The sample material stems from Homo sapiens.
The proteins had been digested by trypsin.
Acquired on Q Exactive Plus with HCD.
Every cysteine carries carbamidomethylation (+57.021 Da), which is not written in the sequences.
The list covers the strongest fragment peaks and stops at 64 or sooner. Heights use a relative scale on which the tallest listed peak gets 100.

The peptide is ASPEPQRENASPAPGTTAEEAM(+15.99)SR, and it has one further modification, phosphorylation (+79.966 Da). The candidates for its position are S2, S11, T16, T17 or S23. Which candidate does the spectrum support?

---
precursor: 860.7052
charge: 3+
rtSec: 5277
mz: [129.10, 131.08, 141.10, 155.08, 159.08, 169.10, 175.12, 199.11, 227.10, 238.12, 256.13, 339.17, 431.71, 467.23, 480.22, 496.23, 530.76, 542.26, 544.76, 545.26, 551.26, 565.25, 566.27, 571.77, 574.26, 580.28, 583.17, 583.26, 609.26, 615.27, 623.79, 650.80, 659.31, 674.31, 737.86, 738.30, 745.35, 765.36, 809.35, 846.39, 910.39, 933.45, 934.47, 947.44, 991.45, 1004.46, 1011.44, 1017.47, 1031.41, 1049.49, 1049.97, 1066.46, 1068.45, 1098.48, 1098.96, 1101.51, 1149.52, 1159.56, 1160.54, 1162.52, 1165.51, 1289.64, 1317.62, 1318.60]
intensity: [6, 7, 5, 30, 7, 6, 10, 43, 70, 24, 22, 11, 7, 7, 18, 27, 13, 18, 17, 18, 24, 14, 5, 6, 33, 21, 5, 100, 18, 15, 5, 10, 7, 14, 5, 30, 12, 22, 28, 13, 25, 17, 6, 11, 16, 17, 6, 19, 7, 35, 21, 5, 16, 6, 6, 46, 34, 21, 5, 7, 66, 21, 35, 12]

Compatible with y11(2+) at 583.26, y10 at 1068.45 and y11 at 1165.51: S11. Not compatible: T16. Agreement with y11(2+) at 583.26, y8 at 910.39 and y11 at 1165.51 is found for S11 but not for T17. Supporting ion data: b2 at 159.08, b3 at 256.13 and y20(2+) at 1098.48. Fit: S11, not S2. Modified at S11: ASPEPQRENAS(+79.97)PAPGTTAEEAM(+15.99)SR.

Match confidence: 0.98
Fragment ions: 175.12 y1; 480.22 y4; 609.26 y5; 738.30 y6; 809.35 y7; 910.39 y8; 1011.44 y9; 1068.45 y10; 1165.51 y11; 583.26 y11(2+); 1098.48 y20(2+); 159.08 b2; 256.13 b3; 545.26 y5-CH4SO; 674.31 y6-CH4SO; 745.35 y7-CH4SO; 846.39 y8-CH4SO; 947.44 y9-CH4SO; 1004.46 y10-CH4SO; 1101.51 y11-CH4SO; 551.26 y11-CH4SO(2+); 574.26 y11-H2O(2+); 1049.49 y20-H3PO4(2+); 1162.52 y22-H3PO4(2+); 238.12 b3-H2O; 991.45 b9-H2O; 496.23 b9-H2O(2+); 1149.52 b11-H3PO4; 623.79 b12-H3PO4(2+); 1317.62 b13-H3PO4; 659.31 b13-H3PO4(2+); 131.08 a2; 141.10 int PA-CO; 155.08 int PG; 169.10 int PA; 199.11 int PE-CO; 227.10 int PE